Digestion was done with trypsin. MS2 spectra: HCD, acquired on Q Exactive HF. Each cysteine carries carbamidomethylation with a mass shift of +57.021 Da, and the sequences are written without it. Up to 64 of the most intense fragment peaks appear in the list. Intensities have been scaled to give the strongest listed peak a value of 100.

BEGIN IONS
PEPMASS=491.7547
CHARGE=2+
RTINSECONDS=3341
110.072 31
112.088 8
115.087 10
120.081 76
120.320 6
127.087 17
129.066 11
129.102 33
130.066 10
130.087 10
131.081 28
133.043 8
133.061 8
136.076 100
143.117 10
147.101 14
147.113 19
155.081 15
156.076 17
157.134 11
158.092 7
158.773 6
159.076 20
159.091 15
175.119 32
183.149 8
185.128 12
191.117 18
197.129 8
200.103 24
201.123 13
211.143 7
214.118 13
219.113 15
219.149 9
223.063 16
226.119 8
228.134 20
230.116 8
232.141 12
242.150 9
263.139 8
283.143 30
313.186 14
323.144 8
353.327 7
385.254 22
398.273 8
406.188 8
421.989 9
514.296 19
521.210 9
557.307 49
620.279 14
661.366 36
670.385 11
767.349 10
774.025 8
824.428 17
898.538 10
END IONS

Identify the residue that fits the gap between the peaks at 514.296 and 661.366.
The difference is 147.070, which corresponds to phenylalanine (F), residue mass 147.068.

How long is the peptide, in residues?
A total of 8 residues.

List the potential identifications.
SAYFEPIR [98%]

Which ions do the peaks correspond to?
112.088 (R-NH3 immonium) | 120.081 (F immonium) | 131.081 (a2+) | 136.076 (Y immonium) | 158.092 (y1-NH3+) | 159.076 (b2+) | 175.119 (y1+) | 385.254 (y3+) | 514.296 (y4+) | 661.366 (y5+) | 824.428 (y6+)

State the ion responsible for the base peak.
It is Y immonium at m/z 136.076: the immonium ion of tyrosine.

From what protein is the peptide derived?
cyclin-dependent kinase (FLS1, X5CMX9), residues 293 to 300.